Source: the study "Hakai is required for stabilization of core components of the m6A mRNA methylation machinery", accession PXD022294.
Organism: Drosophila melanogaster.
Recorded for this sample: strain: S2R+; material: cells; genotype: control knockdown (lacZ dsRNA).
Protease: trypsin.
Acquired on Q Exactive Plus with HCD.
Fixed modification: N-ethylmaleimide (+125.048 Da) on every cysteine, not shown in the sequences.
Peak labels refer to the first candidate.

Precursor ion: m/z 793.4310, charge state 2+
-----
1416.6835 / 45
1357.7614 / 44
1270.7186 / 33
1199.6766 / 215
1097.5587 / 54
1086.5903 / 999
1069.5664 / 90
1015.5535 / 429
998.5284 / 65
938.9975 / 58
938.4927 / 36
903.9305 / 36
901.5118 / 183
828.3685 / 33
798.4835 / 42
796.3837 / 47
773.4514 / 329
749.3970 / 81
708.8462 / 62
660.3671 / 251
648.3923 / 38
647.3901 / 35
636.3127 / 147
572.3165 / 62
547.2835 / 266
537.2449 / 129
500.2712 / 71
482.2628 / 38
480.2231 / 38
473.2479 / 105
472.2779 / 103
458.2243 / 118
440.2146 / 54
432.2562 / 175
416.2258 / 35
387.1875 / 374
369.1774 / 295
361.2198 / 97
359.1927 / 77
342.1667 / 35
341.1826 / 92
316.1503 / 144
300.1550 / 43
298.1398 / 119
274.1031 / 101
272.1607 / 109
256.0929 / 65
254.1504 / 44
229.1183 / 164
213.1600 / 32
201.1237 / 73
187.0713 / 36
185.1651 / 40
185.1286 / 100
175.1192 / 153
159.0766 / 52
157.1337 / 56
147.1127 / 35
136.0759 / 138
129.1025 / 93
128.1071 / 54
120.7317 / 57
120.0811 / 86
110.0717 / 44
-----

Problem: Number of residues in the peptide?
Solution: 15 residues long.

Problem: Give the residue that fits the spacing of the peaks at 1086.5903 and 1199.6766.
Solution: The interval measures 113.0863 and matches leucine or isoleucine (L/I), residue mass 113.0841.

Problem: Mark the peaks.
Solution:
| m/z | ion |
|---|---|
| 175.1192 | y1 |
| 361.2198 | y3 |
| 432.2562 | y4 |
| 547.2835 | y5 |
| 660.3671 | y6 |
| 773.4514 | y7 |
| 901.5118 | y8 |
| 1015.5535 | y9 |
| 1086.5903 | y10 |
| 1199.6766 | y11 |
| 1270.7186 | y12 |
| 229.1183 | b2 |
| 316.1503 | b3 |
| 387.1875 | b4 |
| 500.2712 | b5 |
| 998.5284 | y9-NH3 |
| 1069.5664 | y10-NH3 |
| 298.1398 | b3-H2O |
| 369.1774 | b4-H2O |
| 482.2628 | b5-H2O |
| 796.3837 | b8-NH3 |
| 201.1237 | a2 |
| 359.1927 | a4 |
| 472.2779 | a5 |
| 159.0766 | int(SA) |
| 187.0713 | int(DA) |
| 256.0929 | int(DSA-H2O) |
| 274.1031 | int(DSA) |
| 300.1550 | int(IDA) |

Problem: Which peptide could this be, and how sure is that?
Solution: LDSAIANQLIDASVR
Certainty: 99%
Likely co-fragmented peptide: ALSDAEVSKSEIGEVLLVGGM[+15.9949]TR (3+, m/z 793.08): b2 185.1286, b3 272.1607, b5 458.2243, y4 480.2231, y5 537.2449, y6 636.3127, y7 749.3970, b14 1416.6835